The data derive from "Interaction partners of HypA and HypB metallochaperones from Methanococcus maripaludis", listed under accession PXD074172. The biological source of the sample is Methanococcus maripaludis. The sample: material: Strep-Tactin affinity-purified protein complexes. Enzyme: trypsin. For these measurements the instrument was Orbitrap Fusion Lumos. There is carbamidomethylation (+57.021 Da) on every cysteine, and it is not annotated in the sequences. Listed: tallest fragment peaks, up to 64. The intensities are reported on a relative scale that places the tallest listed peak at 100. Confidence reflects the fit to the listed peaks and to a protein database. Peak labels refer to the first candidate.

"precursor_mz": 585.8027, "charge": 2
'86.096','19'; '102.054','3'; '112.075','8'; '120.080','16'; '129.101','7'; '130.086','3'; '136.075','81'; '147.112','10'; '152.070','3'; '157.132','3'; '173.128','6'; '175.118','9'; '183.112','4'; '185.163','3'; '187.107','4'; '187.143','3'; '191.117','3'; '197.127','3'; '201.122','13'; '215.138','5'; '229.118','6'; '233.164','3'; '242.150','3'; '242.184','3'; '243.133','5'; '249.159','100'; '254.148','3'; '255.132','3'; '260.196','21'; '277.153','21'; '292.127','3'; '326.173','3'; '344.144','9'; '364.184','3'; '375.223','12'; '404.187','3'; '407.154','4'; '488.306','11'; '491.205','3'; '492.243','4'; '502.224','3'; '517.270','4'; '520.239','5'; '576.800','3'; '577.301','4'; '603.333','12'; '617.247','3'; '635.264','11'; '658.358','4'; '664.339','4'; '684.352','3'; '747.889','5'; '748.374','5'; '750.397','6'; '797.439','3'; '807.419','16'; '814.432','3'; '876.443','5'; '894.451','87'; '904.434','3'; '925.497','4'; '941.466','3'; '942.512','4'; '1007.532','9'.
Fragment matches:
m/z 147.112: y1 +K
m/z 260.196: y2 +L
m/z 375.223: y3 +D
m/z 488.306: y4 +L
m/z 603.333: y5 +D
m/z 750.397: y6 +F
m/z 807.419: y7 +G
m/z 894.451: y8 +S
m/z 1007.532: y9 +L
m/z 277.153: b2 +YL
m/z 364.184: b3 +S
m/z 129.101: y1-H2O
m/z 130.086: y1-NH3
m/z 242.184: y2-H2O
m/z 876.443: y8-H2O
m/z 249.159: a2
m/z 576.800: precursor-H2O++
m/z 173.128: internal-LS-CO
m/z 183.112: internal-LS-H2O
m/z 201.122: internal-LS
m/z 229.118: internal-DL
m/z 292.127: internal-SGF
m/z 344.144: internal-DLD
m/z 407.154: internal-SGFD
m/z 86.096: imm L/I
m/z 120.080: imm F
m/z 136.075: imm Y
m/z 577.301: precursor-H2O++ M+1
Likeliest peptide: YLSGFDLDLK
Reliability: 0.99
Competing matches: none found
Formula: C55H83N11O17 | Explained intensity: 78% | Bond coverage: 9 of 9 | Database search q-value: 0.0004 | Neutral mass: 1169.591 Da | Residues the ladder does not order: none